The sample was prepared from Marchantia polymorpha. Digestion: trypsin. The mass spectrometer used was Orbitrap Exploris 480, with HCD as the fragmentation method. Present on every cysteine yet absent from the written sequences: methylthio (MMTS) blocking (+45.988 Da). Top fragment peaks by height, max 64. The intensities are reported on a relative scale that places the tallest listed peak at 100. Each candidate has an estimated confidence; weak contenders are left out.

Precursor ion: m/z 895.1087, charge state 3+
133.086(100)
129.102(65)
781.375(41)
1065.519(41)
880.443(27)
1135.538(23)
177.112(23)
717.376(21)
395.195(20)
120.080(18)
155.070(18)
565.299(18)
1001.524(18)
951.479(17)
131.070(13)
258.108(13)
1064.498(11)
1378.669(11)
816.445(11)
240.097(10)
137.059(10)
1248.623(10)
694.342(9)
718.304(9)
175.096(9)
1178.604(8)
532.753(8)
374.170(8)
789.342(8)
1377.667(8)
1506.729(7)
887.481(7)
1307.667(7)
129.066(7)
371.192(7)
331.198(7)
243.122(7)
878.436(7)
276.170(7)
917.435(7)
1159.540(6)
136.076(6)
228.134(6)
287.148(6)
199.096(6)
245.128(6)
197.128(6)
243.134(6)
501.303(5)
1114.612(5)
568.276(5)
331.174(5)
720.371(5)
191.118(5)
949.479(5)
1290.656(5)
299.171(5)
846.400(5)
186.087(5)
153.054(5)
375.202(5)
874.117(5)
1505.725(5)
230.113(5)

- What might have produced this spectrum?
  AFKPFESAADALEQINAVSEGIM[Oxidation]TK
Assignment confidence: 99%

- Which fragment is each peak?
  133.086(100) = ?
129.102(65) = y1-H2O
781.375(41) = y7
1065.519(41) = y10
880.443(27) = y8
1135.538(23) = b11
177.112(23) = ?
717.376(21) = y7-CH4SO
395.195(20) = y3
120.080(18) = imm F
155.070(18) = ?
565.299(18) = y5
1001.524(18) = y10-CH4SO
951.479(17) = y9
131.070(13) = ?
258.108(13) = internal-AAD
1064.498(11) = b10
1378.669(11) = b13 M+1
816.445(11) = y8-CH4SO
240.097(10) = ?
137.059(10) = ?
1248.623(10) = b12
694.342(9) = y6
718.304(9) = ?
175.096(9) = ?
1178.604(8) = y11
532.753(8) = b10++
374.170(8) = internal-PFE
789.342(8) = ?
1377.667(8) = b13
1506.729(7) = b14 M+1
887.481(7) = y9-CH4SO
1307.667(7) = ?
129.066(7) = ?
371.192(7) = internal-LEQ
331.198(7) = y3-CH4SO
243.122(7) = ?
878.436(7) = b8
276.170(7) = ?
917.435(7) = ?
1159.540(6) = ?
136.076(6) = ?
228.134(6) = ?
287.148(6) = ?
199.096(6) = ?
245.128(6) = ?
197.128(6) = ?
243.134(6) = ?
501.303(5) = y5-CH4SO
1114.612(5) = y11-CH4SO
568.276(5) = b11++
331.174(5) = ?
720.371(5) = b6
191.118(5) = a2
949.479(5) = b9
1290.656(5) = ?
299.171(5) = internal-INA
846.400(5) = ?
186.087(5) = ?
153.054(5) = ?
375.202(5) = ?
874.117(5) = ?
1505.725(5) = b14
230.113(5) = internal-SAA